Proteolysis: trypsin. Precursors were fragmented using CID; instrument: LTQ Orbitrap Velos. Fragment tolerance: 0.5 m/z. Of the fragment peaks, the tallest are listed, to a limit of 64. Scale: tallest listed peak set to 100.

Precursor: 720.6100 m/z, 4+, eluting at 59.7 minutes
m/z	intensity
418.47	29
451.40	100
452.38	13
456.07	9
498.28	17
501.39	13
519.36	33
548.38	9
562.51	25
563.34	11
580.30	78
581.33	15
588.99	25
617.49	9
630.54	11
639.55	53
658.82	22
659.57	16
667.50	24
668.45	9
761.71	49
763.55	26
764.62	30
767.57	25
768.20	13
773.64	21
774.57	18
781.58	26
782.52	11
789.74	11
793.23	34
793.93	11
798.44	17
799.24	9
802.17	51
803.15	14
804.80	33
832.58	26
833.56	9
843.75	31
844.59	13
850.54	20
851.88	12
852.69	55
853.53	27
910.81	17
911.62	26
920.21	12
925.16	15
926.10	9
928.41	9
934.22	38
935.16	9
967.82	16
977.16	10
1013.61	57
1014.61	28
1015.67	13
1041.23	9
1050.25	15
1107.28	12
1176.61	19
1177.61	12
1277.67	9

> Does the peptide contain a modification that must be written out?
Yes, specifically an iTRAQ 8-plex tag on the N-terminus, oxidation on M11, oxidation on M15 and an iTRAQ 8-plex tag on K19.

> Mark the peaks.
451.40 y_1, 580.30 y_2, 1013.61 b_6, 852.69 y_12++, 639.55 b_8++, 802.17 y_11++, 934.22 y_13++, 519.36 b_2, 418.47 b_1, 1014.61 b_6 isotope, 781.58 y_4, 832.58 b_5-H2O, 763.55 b_4, 667.50 y_3, 773.64 y_10++, 850.54 b_5, 1176.61 b_7, 1050.25 b_15++ or y_15-H2O++, 581.33 y_2 isotope, 501.39 b_2-H2O, 452.38 y_1 isotope, 1177.61 b_7 isotope, 920.21 b_13++, 1107.28 b_16++, 782.52 y_4 isotope, 1041.23 b_15-H2O++, 928.41 y_5, 1277.67 b_8, 833.56 b_5-H2O isotope, 668.45 y_3 isotope

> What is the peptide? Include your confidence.
(+304.21)-ITPFSYYTGIM(+15.99)EDIM(+15.99)NSEK(+304.21)
Certainty: 99%

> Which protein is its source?
Fam91a1 protein (Fam91a1, B2RYP3, Rattus norvegicus), residues 92 to 110.

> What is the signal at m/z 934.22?
The m/z 934.22 peak is y_13++, meaning the last 13 residues (YTGIMEDIMNSEK), charge 2+.

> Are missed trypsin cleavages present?
No.

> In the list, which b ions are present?
b1, b2, b4, b5, b6, b7, b8, b13 and b16.